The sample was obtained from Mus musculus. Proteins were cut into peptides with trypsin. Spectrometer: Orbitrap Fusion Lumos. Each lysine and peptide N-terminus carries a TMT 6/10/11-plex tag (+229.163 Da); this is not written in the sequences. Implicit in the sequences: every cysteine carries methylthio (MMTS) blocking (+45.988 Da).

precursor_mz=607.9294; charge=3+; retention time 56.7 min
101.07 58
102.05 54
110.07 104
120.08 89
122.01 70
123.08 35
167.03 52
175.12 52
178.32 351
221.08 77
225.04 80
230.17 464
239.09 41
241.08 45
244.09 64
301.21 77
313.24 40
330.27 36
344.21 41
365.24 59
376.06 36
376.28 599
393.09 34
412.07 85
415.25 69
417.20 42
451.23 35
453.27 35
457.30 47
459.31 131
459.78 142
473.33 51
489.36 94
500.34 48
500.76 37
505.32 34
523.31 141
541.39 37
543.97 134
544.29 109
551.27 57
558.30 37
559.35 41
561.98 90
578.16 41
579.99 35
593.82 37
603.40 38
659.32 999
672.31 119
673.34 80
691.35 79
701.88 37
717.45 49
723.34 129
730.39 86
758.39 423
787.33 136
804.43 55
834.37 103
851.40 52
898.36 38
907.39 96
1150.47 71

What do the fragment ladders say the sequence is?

The precursor m/z of 607.9294 at charge 3+ translates to a neutral mass of 1820.766 Da.

y ions, from the C-terminus, starting at water plus a proton (19.018):
y1 376.28: +357.26 = K(+229.16)
y2 523.31: +147.03 = M(+15.99)
y3 672.31: +149.00 = C(+45.99)
y4 787.33: +115.02 = D
Difference between MH+ and the last y ion: 1034.44 = an unread stretch

The b series is read from the N-terminus and starts from a proton (1.007):
b1 301.21: +300.20 = A with the terminal +229.16
b2 415.25: +114.04 = N
b3 544.29: +129.04 = E
b4 659.32: +115.03 = D
b5 758.39: +99.07 = V
b6 907.39: +149.00 = C(+45.99)
b8 1150.47: +243.08 = maybe D + Q, or E + N; order not shown
Subtracting water and the last b ion from MH+: 653.29 = an unread stretch

The complement of y 787.33 lies 128.06 from b 907.39: Q

Result: ANEDVCQDCM(+15.99)K, 1820.764 Da (calculated).

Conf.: 0.99
What each peak is: b4 659.32; y1 376.28; tag ion 230.17; b5 758.39; y2 523.31; y4 787.33; y2-CH4SO 459.31; y4-CH4SO 723.34; y3 672.31; b3 544.29; b6 907.39; a5 730.39; internal DCM(+15.99) 412.07; b1 301.21; b8 1150.47; b2 415.25; internal NE 244.09; Imm-Q 101.07; Imm-E 102.05; y5-CH4SO 851.40; y5-NH3 898.36; internal CQD 393.09